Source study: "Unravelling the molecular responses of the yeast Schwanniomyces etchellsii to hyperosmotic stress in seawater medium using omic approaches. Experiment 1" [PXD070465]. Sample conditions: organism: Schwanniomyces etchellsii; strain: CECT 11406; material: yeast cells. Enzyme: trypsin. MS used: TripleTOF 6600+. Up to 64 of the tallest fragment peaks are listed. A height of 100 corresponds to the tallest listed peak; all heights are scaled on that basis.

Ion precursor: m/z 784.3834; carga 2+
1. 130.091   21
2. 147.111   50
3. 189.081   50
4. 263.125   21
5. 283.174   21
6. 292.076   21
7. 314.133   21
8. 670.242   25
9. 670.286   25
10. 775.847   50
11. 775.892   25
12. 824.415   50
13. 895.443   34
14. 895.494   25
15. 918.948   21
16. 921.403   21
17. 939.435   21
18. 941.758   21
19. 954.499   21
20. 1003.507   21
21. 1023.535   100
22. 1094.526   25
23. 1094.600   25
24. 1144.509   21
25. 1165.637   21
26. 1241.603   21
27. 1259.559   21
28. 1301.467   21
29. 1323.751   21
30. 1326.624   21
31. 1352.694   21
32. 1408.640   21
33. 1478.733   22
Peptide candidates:
#1 SEADAAKAEGNTLYK, probability 0.90
Mods: none; Calculated mass: 1566.7526 Da; Observed mass: 1566.752 Da; Stretches of unproven order: S1-D4, E9-Y14
Interpreted peaks:
1023.535 y9
147.111 y1
824.415 y7
895.443 y8
1094.600 y10
1165.637 y11